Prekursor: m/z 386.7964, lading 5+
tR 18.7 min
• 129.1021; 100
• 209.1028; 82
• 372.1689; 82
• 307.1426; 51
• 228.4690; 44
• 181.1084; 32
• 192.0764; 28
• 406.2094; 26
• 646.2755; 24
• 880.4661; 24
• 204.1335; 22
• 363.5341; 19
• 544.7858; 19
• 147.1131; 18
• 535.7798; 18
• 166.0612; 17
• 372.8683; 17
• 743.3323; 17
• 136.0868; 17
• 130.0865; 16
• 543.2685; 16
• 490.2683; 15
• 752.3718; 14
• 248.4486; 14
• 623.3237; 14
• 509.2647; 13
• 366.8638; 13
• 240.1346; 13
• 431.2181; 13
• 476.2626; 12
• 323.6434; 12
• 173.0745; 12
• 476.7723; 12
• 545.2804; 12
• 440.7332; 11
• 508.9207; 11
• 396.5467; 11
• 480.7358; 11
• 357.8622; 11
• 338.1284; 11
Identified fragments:
129.1021 → y1-H2O
209.1028 → b2
372.1689 → y7(2+)
307.1426 → y3
181.1084 → a2
406.2094 → y4
646.2755 → y6
204.1335 → y2
544.7858 → b9(2+)
147.1131 → y1
535.7798 → b9-H2O(2+)
743.3323 → y7
130.0865 → y1-NH3
543.2685 → y5
752.3718 → y13-H2O(2+)
248.4486 → y7(3+)
323.6434 → y6(2+)
508.9207 → b13(3+)
396.5467 → b10(3+)
480.7358 → b8(2+)
338.1284 → PCH internal
ID: AHTVRHEEKVPCHVCGK
Match probability: 0.99
Calculated monoisotopic mass: 1928.9462 Da; Matched intensity: 66%; Cleavages seen: 10 of 16; Protein match: Myc-associated zinc finger protein (MAZ, P56270); Location: 383-399; Organism: Homo sapiens; Observed mass: 1928.946 Da

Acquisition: The sample analysed here came from Homo sapiens. Conditions of this sample: strain: HEK-293T; material: nuclear extract; extract: mNeonGreen-Trap immunoprecipitation. The protein sample was treated with trypsin for digestion. The measurements used Orbitrap Exploris 480 as the mass spectrometer and HCD for fragmentation.